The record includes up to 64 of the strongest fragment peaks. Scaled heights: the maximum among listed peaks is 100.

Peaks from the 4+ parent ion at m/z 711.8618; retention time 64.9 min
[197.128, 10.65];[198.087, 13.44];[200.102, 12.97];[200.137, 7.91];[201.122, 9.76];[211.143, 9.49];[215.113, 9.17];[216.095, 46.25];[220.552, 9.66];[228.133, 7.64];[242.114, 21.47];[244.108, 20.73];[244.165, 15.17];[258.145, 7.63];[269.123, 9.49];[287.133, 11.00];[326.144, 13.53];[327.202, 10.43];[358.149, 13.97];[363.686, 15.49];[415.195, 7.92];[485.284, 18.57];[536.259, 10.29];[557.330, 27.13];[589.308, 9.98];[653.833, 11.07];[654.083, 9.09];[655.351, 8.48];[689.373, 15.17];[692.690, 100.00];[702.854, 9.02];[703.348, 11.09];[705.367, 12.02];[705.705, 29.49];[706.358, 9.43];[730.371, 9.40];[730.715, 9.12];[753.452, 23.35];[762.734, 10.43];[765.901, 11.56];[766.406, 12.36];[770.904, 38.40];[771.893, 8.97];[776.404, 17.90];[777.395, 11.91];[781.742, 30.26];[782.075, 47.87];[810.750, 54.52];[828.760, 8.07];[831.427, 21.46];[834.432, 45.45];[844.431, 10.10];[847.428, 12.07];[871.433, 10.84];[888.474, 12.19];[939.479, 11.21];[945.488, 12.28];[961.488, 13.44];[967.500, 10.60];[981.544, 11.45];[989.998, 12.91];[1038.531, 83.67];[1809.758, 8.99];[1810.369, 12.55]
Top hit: GASQASGPLPGPHFPLPGRGEVWGPGYR
Reliability: highly likely
Runners-up: nothing close
Modified residues: none | Calculated monoisotopic mass: 2843.4256 Da | Precursor mass error: -2.6 ppm | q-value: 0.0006 | From protein: Thyroid receptor-interacting protein 6 (TRIP6, Q15654) | Location: 187-214 | Protein's organism: Homo sapiens | Neutral mass: 2843.418 Da | Stretches of unproven order: G1-S3, Q4-A5, P12-H13, P15-E21, V22-R28
Ion assignments: 198.09 b3-H2O, 200.10 internal QA, 211.14 internal PL, 216.10 b3, 242.11 internal SGP, 244.11 internal WG, 269.12 internal ASQ-H2O, 287.13 internal ASQ, 326.14 b4-H2O, 415.20 b5, 536.26 internal PGPHF, 689.37 internal PHFPLP, 692.69 y19³⁺, 730.37 y20³⁺, 762.73 y21³⁺, 770.90 y14²⁺, 781.74 y22³⁺, 782.08 y22³⁺+i, 810.75 y23³⁺, 834.43 y7, 844.43 y15²⁺, 961.49 y17²⁺, 990.00 y18²⁺, 1038.53 y19²⁺

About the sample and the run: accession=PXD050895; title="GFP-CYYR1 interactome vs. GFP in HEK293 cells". The specimen is from Homo sapiens. Conditions of this sample: strain: HEK293; material: cell lysate; extract: GFP-Trap affinity pull-down. Proteins were subjected to digestion with trypsin. Fragmentation by HCD; spectra measured on Q Exactive HF-X.